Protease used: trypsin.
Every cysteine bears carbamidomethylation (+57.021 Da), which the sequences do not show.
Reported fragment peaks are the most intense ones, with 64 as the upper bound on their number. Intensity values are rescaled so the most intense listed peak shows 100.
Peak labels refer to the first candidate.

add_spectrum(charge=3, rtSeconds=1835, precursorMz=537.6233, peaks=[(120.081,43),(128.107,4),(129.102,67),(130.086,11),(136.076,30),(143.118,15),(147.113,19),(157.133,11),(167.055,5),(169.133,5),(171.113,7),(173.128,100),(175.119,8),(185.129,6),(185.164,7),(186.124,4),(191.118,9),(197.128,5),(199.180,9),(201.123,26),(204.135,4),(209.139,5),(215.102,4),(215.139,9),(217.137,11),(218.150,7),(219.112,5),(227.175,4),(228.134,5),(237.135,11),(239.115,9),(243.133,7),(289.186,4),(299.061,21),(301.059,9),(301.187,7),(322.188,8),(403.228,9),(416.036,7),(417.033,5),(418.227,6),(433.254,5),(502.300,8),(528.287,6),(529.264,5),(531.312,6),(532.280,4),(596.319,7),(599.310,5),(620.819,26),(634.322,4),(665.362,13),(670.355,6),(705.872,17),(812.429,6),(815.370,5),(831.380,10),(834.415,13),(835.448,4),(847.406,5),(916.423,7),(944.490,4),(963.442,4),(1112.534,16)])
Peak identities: 147.113 -> y1 | 218.150 -> y2 | 289.186 -> y3 | 403.228 -> y4 | 502.300 -> y5 | 665.362 -> y6 | 812.429 -> y7 | 1112.534 -> y10 | 620.819 -> y11(2+) | 670.355 -> y12(2+) | 705.872 -> y13(2+) | 201.123 -> b2 | 129.102 -> y1-H2O | 130.086 -> y1-NH3 | 173.128 -> a2 | 143.118 -> internal VA-CO | 171.113 -> internal VA | 186.124 -> internal KG | 120.081 -> immonium F | 136.076 -> immonium Y
Putative peptide: TVAVKGNEFYVNAAK - secure, 99%
Molecular formula: C73H115N19O22; Theoretical neutral mass: 1609.8464 Da; Intensity explained: 59%; Bonds covered: 11 of 14; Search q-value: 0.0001; Order not shown by the fragments: T1-V2, G6-E8